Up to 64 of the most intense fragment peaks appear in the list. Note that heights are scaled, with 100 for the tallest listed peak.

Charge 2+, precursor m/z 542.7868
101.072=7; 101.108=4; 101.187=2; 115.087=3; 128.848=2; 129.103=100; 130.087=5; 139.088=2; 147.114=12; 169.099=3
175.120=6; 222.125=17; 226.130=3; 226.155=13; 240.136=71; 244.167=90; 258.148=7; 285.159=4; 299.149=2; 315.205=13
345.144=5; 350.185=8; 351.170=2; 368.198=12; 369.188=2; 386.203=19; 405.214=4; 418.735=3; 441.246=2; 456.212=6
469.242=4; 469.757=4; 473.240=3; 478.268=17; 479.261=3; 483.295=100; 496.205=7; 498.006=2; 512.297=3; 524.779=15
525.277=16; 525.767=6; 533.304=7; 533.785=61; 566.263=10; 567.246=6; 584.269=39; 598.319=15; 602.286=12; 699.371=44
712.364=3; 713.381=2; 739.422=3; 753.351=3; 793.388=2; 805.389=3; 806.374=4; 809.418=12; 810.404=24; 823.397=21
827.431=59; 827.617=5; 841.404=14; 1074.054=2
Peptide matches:
  EKQTDPAAPK	0.99
Mods: none; Calculated monoisotopic mass: 1083.5560 Da; Mass error: +2.8 ppm; Order taken from the database: P6-A7
Labelled peaks:
101.072=7 "imm. Q"; 101.108=4 "imm. K"; 101.187=2 "unassigned"; 115.087=3 "unassigned"; 128.848=2 "unassigned"; 129.103=100 "y1-18"; 130.087=5 "y1-17"; 139.088=2 "unassigned"; 147.114=12 "y1"; 169.099=3 "PA internal"
175.120=6 "unassigned"; 222.125=17 "unassigned"; 226.130=3 "unassigned"; 226.155=13 "y2-18"; 240.136=71 "b2-18"; 244.167=90 "y2"; 258.148=7 "b2"; 285.159=4 "unassigned"; 299.149=2 "unassigned"; 315.205=13 "y3"
345.144=5 "QTD internal"; 350.185=8 "y7(2+)"; 351.170=2 "unassigned"; 368.198=12 "b3-18"; 369.188=2 "unassigned"; 386.203=19 "b3"; 405.214=4 "y8-18(2+)"; 418.735=3 "unassigned"; 441.246=2 "unassigned"; 456.212=6 "unassigned"
469.242=4 "b4-18"; 469.757=4 "y9-17(2+)"; 473.240=3 "KQTD internal"; 478.268=17 "y9(2+)"; 479.261=3 "unassigned"; 483.295=100 "y5"; 496.205=7 "unassigned"; 498.006=2 "unassigned"; 512.297=3 "unassigned"; 524.779=15 "unassigned"
525.277=16 "unassigned"; 525.767=6 "unassigned"; 533.304=7 "unassigned"; 533.785=61 "prec-18(2+)"; 566.263=10 "unassigned"; 567.246=6 "unassigned"; 584.269=39 "b5-18"; 598.319=15 "y6"; 602.286=12 "b5"; 699.371=44 "y7"
712.364=3 "unassigned"; 713.381=2 "unassigned"; 739.422=3 "unassigned"; 753.351=3 "b7-17"; 793.388=2 "unassigned"; 805.389=3 "unassigned"; 806.374=4 "unassigned"; 809.418=12 "y8-18"; 810.404=24 "y8-17"; 823.397=21 "b8-18"
827.431=59 "y8"; 827.617=5 "unassigned"; 841.404=14 "b8"; 1074.054=2 "unassigned"

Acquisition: Recorded for this sample: material: cells; genotype: wild type; treatment: electron donor: methanol; dose: 20 mM; medium: sulfate basal medium with cobalt and vitamin B12; time: mid-exponential phase. Peptides were generated by digestion with trypsin. Spectra from Orbitrap Exploris 480, fragmentation method HCD.